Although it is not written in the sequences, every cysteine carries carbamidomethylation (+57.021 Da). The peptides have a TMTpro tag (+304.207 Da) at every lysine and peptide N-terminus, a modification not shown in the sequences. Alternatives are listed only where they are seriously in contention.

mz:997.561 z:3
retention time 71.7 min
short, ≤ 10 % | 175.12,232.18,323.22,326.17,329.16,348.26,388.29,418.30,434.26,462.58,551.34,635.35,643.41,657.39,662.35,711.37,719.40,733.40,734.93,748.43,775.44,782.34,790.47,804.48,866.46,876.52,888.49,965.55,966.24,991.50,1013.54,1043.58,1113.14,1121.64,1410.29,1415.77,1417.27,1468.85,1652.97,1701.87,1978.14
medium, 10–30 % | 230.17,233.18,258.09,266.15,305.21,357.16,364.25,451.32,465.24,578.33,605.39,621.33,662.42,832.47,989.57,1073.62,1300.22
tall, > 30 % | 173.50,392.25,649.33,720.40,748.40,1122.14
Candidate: SPCVPPAPEVALPRPVTQGAGPGK, 99%
Matched intensity: 65%
Bond coverage: 13 of 23
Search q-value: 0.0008
Precursor neutral mass: 2989.661 Da
Residues the ladder does not order: P2-C3, P6-A7, P8-E9, A11-L12, P13-R14, P15-Q18, G19-A20, P22-G23
Annotation: y1 (451.32) | y3 (605.39) | y4 (662.42) | y6 (790.47) | y12 (1468.85) | y12^2+ (734.93) | y14 (1652.97) | y15^2+ (876.52) | y17 (1978.14) | y17^2+ (989.57) | y19^2+ (1073.62) | y20^2+ (1122.14) | y23^2+ (1300.22) | b1 (392.25) | b3 (649.33) | b4 (748.40) | b7 (1013.54) | b14^2+ (888.49) | y20-H2O^2+ (1113.14) | a1 (364.25) | a3 (621.33) | a4 (720.40) | int PC (258.09) | int PPA (266.15) | int PEV (326.17) | int PCV (357.16) | intact tag (305.21)

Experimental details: Source species: Rattus norvegicus. Conditions of this sample: material: whole brain. The sample was digested using trypsin. Instrument and fragmentation method: Orbitrap Fusion, HCD.